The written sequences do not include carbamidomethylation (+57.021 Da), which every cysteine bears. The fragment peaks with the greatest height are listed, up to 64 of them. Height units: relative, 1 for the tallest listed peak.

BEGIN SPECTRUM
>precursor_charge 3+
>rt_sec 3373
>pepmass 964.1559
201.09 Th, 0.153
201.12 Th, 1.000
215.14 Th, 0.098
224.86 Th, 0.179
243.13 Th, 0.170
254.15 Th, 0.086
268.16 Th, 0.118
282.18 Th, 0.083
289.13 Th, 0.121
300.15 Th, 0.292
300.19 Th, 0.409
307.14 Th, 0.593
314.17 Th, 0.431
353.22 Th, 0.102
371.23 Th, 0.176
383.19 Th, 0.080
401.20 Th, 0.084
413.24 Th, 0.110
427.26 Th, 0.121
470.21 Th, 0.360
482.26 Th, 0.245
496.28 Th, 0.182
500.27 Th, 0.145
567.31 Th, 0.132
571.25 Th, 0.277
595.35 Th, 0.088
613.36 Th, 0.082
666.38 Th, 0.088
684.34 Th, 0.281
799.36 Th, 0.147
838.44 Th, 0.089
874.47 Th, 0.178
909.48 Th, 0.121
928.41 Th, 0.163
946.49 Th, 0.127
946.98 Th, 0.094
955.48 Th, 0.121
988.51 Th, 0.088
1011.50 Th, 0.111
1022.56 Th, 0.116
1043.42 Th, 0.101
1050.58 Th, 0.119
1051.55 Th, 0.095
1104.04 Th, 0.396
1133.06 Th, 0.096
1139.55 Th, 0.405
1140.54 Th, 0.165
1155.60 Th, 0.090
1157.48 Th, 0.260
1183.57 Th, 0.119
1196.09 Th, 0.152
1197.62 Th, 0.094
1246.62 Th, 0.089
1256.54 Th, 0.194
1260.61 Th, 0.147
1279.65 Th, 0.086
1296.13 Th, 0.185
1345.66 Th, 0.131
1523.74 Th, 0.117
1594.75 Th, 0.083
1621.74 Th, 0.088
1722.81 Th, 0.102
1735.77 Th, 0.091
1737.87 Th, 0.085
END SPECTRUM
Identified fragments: int. AE 201.09 | b2 201.12 | int. LT 215.14 | int. EL 243.13 | int. PGL 268.16 | b3-H2O 282.18 | y2-H2O 289.13 | int. VAE 300.15 | b3 300.19 | y2 307.14 | int. AEL 314.17 | b4-H2O 353.22 | b4 371.23 | int. VAEL 413.24 | y3 470.21 | b5-H2O 482.26 | b5 500.27 | y4 571.25 | b6 613.36 | b7-H2O 666.38 | y5 684.34 | y6 799.36 | y7 928.41 | y16++ 946.49 | y19++ 1104.04 | y20++ 1139.55 | b11 1155.60 | y9 1157.48 | y21++ 1196.09 | y10 1256.54 | y22++ 1260.61 | y23++ 1296.13 | y24++ 1345.66
Candidates:
  TVVAELAGEERPGLVLVNDEDLTYCK [confident]
Mods: only the fixed ones; Calculated monoisotopic mass: 2889.4430 Da; Precursor error: +1.0 ppm; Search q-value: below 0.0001; Observed mass: 2889.446 Da

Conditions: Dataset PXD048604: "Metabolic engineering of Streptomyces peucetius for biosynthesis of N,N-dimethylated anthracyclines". The sample analysed here came from Streptomyces peucetius subsp. caesius. The protease here was trypsin. Acquisition: HCD on Q Exactive HF.